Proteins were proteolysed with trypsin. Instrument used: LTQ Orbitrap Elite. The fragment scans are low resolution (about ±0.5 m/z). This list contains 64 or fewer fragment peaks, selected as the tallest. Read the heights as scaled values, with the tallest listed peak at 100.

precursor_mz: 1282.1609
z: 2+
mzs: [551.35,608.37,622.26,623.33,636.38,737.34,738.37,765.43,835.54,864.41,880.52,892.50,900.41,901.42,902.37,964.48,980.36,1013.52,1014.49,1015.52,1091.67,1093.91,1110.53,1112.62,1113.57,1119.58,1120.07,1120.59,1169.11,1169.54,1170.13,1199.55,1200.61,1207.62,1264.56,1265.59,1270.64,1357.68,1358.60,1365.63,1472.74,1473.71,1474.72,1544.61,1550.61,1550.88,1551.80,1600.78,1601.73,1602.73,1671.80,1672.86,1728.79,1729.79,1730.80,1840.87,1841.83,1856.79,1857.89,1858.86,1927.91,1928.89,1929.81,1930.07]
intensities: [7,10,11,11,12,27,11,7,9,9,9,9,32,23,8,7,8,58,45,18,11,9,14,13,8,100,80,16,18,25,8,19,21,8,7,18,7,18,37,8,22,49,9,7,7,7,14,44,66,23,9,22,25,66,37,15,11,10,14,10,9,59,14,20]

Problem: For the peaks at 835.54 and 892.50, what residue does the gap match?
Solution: Observed 56.96, residue mass 57.02, matched to glycine (G).

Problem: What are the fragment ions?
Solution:
551.35 → y5
608.37 → a6
622.26 → y6
636.38 → b6
737.34 → y7
738.37 → y7 isotope
835.54 → b8
892.50 → b9
900.41 → y8
901.42 → y8 isotope
964.48 → y20 2+
1013.52 → y9
1014.49 → y9 isotope
1091.67 → b12
1112.62 → y10
1113.57 → y10 isotope
1199.55 → y11
1270.64 → y12
1357.68 → y13
1472.74 → y14
1550.88 → b17
1600.78 → y16
1671.80 → y17
1728.79 → y18
1856.79 → y19
1927.91 → y20

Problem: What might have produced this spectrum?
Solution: VQVPVIAQGAGADSASVLYDAYAAAR
Reliability: 99%

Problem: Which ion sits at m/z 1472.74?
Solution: m/z 1472.74, ion y14, the last 14 residues (DSASVLYDAYAAAR), charge 1+.

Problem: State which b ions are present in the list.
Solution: b6, b8, b9, b12 and b17.

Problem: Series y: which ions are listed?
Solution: y5, y6, y7, y8, y9, y10, y11, y12, y13, y14, y16, y17, y18, y19 and y20.